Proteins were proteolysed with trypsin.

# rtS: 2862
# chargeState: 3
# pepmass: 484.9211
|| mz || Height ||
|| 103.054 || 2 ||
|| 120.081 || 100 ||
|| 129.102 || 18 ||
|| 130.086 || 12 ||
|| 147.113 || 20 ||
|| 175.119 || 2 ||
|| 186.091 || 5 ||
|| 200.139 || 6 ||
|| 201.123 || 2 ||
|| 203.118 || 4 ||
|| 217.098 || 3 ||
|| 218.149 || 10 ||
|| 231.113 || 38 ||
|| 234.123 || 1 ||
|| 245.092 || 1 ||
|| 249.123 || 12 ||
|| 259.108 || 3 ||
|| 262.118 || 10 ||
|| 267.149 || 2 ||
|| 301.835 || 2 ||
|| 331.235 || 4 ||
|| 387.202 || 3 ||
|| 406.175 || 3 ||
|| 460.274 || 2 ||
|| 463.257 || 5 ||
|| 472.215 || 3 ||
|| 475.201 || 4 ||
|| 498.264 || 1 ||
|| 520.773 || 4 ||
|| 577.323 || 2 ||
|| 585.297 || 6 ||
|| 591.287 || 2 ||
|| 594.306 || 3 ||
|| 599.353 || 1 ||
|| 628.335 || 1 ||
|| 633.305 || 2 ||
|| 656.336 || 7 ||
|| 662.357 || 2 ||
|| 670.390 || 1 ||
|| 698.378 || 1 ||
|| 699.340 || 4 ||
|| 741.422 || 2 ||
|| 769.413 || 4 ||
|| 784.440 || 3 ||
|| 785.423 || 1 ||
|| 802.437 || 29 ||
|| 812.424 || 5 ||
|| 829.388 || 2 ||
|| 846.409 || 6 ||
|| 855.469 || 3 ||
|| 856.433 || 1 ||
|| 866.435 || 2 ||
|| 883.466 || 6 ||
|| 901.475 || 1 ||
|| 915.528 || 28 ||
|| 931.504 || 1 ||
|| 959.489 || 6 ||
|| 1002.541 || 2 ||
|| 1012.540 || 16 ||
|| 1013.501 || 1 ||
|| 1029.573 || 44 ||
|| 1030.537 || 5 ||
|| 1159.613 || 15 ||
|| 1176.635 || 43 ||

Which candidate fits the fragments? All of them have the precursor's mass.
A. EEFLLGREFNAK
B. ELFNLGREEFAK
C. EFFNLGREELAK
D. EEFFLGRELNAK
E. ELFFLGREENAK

Pick C, EFFNLGREELAK. The matched b and y ions number 3 for A, 4 for B, 9 for C, 3 for D and 3 for E.

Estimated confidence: 0.99
Marked peaks: F immonium 120.081 | y9 1029.573 | y10 1176.635 | y7 802.437 | y8 915.528 | y1 147.113 | y1-H2O 129.102 | y9-NH3 1012.540 | y10-NH3 1159.613 | y1-NH3 130.086 | a2 249.123 | y2 218.149 | internal-FN 262.118 | y2-H2O 200.139 | y3 331.235 | b3-H2O 406.175 | internal-GREE 472.215 | b2-H2O 259.108 | y7-H2O 784.440 | y11++ 662.357 | y2-NH3 201.123 | b5-H2O 633.305 | y4 460.274 | y7-NH3 785.423 | internal-FN-CO 234.123